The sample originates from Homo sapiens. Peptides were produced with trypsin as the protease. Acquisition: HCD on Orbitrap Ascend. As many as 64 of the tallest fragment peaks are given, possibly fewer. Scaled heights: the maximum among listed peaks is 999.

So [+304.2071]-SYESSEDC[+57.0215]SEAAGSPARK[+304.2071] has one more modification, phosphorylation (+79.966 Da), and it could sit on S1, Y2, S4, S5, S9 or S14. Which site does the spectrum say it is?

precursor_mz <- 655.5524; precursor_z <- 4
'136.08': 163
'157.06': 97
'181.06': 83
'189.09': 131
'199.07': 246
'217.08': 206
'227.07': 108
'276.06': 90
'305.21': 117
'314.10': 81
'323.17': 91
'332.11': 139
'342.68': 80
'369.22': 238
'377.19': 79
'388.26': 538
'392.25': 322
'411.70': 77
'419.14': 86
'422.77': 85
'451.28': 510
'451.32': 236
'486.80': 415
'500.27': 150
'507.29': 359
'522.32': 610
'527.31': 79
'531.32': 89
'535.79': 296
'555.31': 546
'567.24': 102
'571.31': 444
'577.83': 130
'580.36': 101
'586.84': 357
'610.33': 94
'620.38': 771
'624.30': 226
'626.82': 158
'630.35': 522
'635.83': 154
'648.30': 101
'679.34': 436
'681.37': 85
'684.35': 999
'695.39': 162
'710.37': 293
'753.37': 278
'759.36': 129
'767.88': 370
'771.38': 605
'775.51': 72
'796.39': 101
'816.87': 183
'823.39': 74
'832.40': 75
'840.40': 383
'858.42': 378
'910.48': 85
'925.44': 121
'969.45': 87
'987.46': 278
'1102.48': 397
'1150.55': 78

S14 is the modified position, so the peptide reads [+304.2071]-SYESSEDC[+57.0215]SEAAGS[+79.9663]PARK[+304.2071]. Fits S14, not S9: y7++ at 535.79, y8++ at 571.31 and y9++ at 635.83. Localization to S14 is in line with y8++ at 571.31, y10++ at 679.34 and b7 at 1102.48; localization to S5 is not. It is S14, and not S4, that fits y8++ at 571.31, y10++ at 679.34 and b4 at 771.38.

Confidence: near certain, 99%
Assigned peaks: 136.08 (immonium Y), 189.09 (ES-CO internal), 199.07 (ES-H2O internal), 217.08 (ES internal), 276.06 (DC[+57.0215] internal), 305.21 (intact tag), 314.10 (SED-H2O internal), 332.11 (SED internal), 388.26 (y4++), 392.25 (b1), 419.14 (SSED internal), 422.77 (y5-H3PO4++), 451.28 (y6-H3PO4++), 451.32 (y1), 486.80 (y7-H3PO4++), 500.27 (y6++), 522.32 (y8-H3PO4++), 527.31 (a2), 535.79 (y7++), 555.31 (b2), 571.31 (y8++), 586.84 (y9-H3PO4++), 626.82 (y9-H2O++), 630.35 (y10-H3PO4++), 635.83 (y9++), 679.34 (y10++), 684.35 (b3), 710.37 (y11-H3PO4++), 753.37 (b4-H2O), 759.36 (y11++), 767.88 (y12-H3PO4++), 771.38 (b4), 775.51 (y4), 816.87 (y12++), 832.40 (y13-H3PO4++), 840.40 (b5-H2O), 858.42 (b5), 969.45 (b6-H2O), 987.46 (b6), 1102.48 (b7)